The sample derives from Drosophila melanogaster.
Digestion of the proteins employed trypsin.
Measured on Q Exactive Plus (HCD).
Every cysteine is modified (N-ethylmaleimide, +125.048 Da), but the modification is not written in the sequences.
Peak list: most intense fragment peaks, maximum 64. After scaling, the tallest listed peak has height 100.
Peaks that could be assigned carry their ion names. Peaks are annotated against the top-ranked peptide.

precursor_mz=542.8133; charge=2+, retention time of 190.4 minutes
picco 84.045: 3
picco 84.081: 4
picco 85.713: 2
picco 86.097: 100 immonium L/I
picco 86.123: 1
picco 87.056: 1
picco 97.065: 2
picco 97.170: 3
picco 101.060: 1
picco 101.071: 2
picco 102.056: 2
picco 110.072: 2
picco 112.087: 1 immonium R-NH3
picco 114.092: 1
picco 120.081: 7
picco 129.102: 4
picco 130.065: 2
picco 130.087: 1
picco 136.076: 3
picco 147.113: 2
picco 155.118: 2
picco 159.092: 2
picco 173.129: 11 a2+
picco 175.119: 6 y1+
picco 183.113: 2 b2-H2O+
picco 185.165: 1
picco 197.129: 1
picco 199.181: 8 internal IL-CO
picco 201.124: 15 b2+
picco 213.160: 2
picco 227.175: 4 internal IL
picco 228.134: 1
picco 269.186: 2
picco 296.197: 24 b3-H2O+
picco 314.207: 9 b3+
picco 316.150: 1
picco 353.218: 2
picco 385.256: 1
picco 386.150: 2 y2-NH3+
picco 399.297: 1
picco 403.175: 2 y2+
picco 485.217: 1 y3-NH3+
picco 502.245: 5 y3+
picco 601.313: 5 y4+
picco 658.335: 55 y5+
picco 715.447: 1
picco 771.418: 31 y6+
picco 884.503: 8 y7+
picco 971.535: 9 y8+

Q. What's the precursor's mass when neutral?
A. Neutral mass = 2 × (m/z − 1.00728) = 1083.612 Da.

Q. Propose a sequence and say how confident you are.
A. LSILGVVCR [almost certain]

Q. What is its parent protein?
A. RE63961p (CG8793-RA, B7FNQ9), residues 842 to 850; the same sequence is also encoded elsewhere (other genes: 1).

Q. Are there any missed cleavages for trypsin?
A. The peptide contains none.

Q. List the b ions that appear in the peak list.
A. b2 and b3.

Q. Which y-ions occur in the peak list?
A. y1, y2, y3, y4, y5, y6, y7 and y8.